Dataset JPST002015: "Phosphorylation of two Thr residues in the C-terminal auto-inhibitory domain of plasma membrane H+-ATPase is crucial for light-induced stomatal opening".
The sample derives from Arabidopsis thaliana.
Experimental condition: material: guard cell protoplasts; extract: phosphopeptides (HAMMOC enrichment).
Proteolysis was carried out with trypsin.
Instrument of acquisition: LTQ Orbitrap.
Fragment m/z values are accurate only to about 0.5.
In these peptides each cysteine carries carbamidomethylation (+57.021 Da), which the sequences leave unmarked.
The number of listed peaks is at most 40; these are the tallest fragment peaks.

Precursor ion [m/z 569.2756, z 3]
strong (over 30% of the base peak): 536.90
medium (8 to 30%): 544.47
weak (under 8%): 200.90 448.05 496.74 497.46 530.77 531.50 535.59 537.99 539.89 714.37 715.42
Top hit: RAASGSLAPPNADRS(+79.97)R
Confidence in the match: 90%
Theoretical neutral mass: 1704.8057 Da
Intensity explained: 80%
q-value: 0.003
Residues the ladder does not order: R1-A8, P9-R16
Assignments: 536.90 [precursor-H3PO4(3+)], 539.89 [y10-H3PO4(2+)], 496.74 [y8(2+)], 714.37 [b8], 715.42 [b8 M+1]